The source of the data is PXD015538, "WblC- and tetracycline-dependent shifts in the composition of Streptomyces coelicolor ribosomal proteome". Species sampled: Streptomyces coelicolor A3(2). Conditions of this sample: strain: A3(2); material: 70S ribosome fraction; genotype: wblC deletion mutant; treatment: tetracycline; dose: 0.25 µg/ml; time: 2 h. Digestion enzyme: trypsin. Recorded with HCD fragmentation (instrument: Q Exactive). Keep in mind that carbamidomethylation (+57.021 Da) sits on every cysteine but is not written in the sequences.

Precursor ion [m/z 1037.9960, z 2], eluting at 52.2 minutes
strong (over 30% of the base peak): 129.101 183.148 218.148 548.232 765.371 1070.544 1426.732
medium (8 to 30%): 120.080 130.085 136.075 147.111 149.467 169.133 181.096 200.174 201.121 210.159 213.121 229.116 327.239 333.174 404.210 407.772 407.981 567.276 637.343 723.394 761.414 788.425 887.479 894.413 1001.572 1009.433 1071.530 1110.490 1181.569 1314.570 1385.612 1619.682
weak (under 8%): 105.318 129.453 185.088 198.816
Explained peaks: 147.111 y1 +K | 218.148 y2 +A | 333.174 y3 +D | 404.210 y4 +A | 567.276 y5 +Y | 765.371 y7 +PT | 894.413 y8 +E | 1009.433 y9 +D | 1110.490 y10 +T | 1314.570 y12 +GF | 1385.612 y13 +A | 327.239 b3 +KVV | 761.414 b7 | 1181.569 b11 | 129.101 y1-18 | 130.085 y1-17 | 201.121 y2-17 | 210.159 b2-18 | 200.174 a2 | 229.116 int VE | 548.232 int PTYAD | 120.080 imm. F | 136.075 imm. Y
ID: KVVESFAGFTDEPTYADAK
Confidence: 99%
Modifications: none; Calculated mass: 2073.9895 Da; Mass error: -5.8 ppm; Matched intensity: 67%; Cleavages seen: 12 of 18; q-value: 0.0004; Taxon: Streptomyces coelicolor; Neutral mass: 2073.977 Da; Residues whose order the peaks leave open: K1-V3, E4-F6, G8-F9, P13-T14